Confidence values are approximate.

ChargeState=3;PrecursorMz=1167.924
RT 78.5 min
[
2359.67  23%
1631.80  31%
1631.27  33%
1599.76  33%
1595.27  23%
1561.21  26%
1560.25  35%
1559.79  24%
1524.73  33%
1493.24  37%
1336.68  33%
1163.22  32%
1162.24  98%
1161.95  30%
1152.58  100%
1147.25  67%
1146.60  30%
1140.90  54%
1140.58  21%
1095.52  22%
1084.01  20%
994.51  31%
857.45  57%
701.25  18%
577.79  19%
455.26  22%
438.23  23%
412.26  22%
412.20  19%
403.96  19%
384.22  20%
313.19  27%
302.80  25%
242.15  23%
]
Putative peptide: QLAAAFQEEFTVREDLM[+15.9949]GLAIGTHGANIQQAR, probability 60%
Neutral mass: 3500.750 Da
Fragment annotation:
y11: 1152.58
prec-NH3+++: 1162.24
y8: 857.45
y13: 1336.68
y9: 994.51
b3: 313.19
y28++: 1559.79
b2: 242.15
y29++: 1595.27
b5-NH3: 438.23
b5: 455.26
b4: 384.22

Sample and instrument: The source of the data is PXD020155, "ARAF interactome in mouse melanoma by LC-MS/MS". This sample is of Mus musculus origin. Experimental condition: strain: NRAS-mutated mouse melanoma cells; material: cultured melanoma cells; medium: HAM F-12 with 10% fetal bovine serum; extract: anti-ARAF immunoprecipitation, on-bead tryptic digest. Proteolysis: trypsin. Instrument used: Q Exactive HF-X. Fragmentation used: HCD.